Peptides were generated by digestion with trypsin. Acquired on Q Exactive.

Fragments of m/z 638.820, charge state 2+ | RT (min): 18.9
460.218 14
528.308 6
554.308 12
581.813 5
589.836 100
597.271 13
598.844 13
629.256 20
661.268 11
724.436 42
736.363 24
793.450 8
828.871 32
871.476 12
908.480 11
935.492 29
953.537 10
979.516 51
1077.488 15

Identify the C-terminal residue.
Lysine (K)

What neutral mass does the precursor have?
The m/z less the proton mass (1.00728), all multiplied by 2, is 1275.625 Da.

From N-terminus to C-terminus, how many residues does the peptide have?
Its length is 12 residues.

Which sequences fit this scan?
AKADS[+79.9663]PVNGLPK [0.99]

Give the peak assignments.
  528.308 y5
  554.308 y11-H3PO4^2+
  589.836 prec-H3PO4^2+
  724.436 y7
  793.450 y8-H3PO4
  908.480 y9-H3PO4
  935.492 b10-H3PO4
  979.516 y10-H3PO4
  1077.488 y10